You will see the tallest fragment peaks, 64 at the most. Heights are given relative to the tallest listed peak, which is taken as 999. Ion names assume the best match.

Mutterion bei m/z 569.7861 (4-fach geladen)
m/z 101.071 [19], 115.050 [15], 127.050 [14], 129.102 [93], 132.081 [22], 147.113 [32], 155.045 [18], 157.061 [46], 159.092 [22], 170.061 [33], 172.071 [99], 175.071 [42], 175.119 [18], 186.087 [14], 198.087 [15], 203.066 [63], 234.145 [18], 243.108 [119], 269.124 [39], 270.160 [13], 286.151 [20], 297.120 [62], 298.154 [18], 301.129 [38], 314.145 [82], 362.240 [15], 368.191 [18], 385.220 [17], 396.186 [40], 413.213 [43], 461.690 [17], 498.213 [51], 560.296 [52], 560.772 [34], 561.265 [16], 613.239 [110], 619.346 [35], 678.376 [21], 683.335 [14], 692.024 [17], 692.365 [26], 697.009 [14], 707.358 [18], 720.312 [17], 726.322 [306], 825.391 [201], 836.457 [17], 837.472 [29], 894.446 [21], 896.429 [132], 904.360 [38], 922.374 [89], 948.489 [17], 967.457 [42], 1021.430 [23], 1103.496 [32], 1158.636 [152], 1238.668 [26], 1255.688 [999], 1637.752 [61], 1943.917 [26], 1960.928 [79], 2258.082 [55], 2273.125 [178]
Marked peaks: [(147.11, "y1"), (234.15, "y2"), (362.24, "y3"), (707.36, "y6"), (1158.64, "y10"), (1255.69, "y11"), (692.02, "y19^3"), (203.07, "b2"), (922.37, "b9"), (461.69, "b9^2"), (129.10, "y1-H2O"), (1238.67, "y11-NH3"), (619.35, "y11-H2O^2"), (904.36, "b9-H2O"), (175.07, "a2"), (101.07, "Q immonium"), (692.37, "y19^3+i")]
First choice: SDSDKSSSQVPPILQETDKSK
Confidence: 90%
Modifications: none; Mass error: -1.2 ppm; Explained intensity: 42%; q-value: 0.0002; Protein match: Protein LYRIC (MTDH, Q86UE4); Species: Homo sapiens; Measured neutral mass: 2275.115 Da; Stretches of unproven order: S1-D2, S3-Q9, P12-Q15, E16-D18

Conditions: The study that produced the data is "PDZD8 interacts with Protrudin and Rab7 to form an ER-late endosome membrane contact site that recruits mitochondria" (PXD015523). The sample is from Homo sapiens. Sample conditions: strain: HCT116; material: cells; treatment: DSP crosslinking; extract: immunoprecipitation, on-bead tryptic digest. Cleavage enzyme: trypsin. Tandem mass spectra were obtained on Q Exactive Plus. Fragment m/z values are singly charged equivalents where a charge could be assigned, and as recorded otherwise.